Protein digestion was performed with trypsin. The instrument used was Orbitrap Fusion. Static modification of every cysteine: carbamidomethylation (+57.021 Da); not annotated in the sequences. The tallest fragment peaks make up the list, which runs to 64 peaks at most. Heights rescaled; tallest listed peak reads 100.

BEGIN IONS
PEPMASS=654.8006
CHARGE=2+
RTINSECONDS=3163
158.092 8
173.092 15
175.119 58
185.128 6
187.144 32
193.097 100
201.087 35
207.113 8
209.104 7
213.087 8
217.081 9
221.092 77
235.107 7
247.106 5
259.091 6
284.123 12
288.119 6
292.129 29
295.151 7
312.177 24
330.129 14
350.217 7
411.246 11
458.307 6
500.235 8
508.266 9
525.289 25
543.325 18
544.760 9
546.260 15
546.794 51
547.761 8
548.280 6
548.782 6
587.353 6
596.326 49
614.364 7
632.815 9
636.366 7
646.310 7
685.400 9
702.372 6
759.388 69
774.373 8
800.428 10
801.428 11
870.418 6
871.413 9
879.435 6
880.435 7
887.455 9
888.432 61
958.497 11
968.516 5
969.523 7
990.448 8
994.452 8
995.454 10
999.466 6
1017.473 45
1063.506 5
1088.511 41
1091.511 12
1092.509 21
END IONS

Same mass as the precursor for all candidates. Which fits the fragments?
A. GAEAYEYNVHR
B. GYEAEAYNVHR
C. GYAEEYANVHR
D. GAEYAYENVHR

Answer: C
The b and y ion matches total 4 for A, 9 for B, 12 for C and 5 for D.

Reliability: confident
Peaks accounted for:
y1-NH3+: 158.092
AE-CO internal: 173.092
y1+: 175.119
a2+: 193.097
AE internal: 201.087
YA-CO internal: 207.113
b2+: 221.092
YA internal: 235.107
EE internal: 259.091
b3+: 292.129
y2-NH3+: 295.151
y2+: 312.177
AEE internal: 330.129
y3+: 411.246
y8-H2O++: 500.235
y4-NH3+: 508.266
y4+: 525.289
y9++: 544.760
y5+: 596.326
y6+: 759.388
y7-H2O+: 870.418
y7+: 888.432
y8-H2O+: 999.466
y8+: 1017.473
y9+: 1088.511
Probably co-isolated: TDAYRDEVLAR, charge 2, m/z 654.83; its peaks: b2+ 217.081, b3+ 288.119, y4+ 458.307, y5+ 587.353, y6+ 702.372, b9+ 1063.506